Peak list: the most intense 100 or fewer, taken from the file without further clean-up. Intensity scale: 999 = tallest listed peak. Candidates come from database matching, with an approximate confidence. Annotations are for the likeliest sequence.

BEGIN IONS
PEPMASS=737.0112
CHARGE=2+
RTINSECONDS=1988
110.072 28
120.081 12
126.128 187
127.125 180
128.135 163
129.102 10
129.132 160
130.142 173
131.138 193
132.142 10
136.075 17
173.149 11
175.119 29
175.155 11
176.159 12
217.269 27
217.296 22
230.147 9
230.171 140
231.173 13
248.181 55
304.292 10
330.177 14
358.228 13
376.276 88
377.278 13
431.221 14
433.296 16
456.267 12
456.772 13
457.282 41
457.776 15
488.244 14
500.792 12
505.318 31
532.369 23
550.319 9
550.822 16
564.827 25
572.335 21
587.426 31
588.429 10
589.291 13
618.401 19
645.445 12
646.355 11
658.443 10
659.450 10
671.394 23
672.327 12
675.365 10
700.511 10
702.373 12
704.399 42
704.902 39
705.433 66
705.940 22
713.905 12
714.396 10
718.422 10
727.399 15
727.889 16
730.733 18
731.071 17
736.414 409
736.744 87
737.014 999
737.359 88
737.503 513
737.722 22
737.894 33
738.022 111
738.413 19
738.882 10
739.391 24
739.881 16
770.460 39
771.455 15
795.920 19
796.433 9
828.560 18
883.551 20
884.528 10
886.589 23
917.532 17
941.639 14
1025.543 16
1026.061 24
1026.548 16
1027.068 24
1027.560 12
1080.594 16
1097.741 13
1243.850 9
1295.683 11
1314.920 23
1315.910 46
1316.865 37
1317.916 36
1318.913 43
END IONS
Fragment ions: tag reporter = 126.13, tag reporter = 127.13, tag reporter = 128.14, tag reporter = 129.13, tag reporter = 130.14, tag reporter = 131.14, tag reporter 13C = 132.14, cleaved tag = 230.17, cleaved tag 13C = 231.17, y1 = 376.28, y1 13C = 377.28, y3 = 532.37, b1 = 587.43, b1 13C = 588.43, y4 = 645.45, b2 = 700.51, b3 = 828.56, y6 = 886.59, b4 = 941.64, b6 = 1097.74
Interpretation: [TMT6plex]-K[TMT6plex]LQIGVK[TMT6plex]
Confidence: 90%
Modifications: a TMT 6/10/11-plex tag on the N-terminus, a TMT 6/10/11-plex tag on K1 and a TMT 6/10/11-plex tag on K7
Stretches of unproven order: G5-V6

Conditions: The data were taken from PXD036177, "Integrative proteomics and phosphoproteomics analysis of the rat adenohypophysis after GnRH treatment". The sample material stems from Rattus norvegicus. Cleavage enzyme: trypsin. Setup: Q Exactive HF, HCD.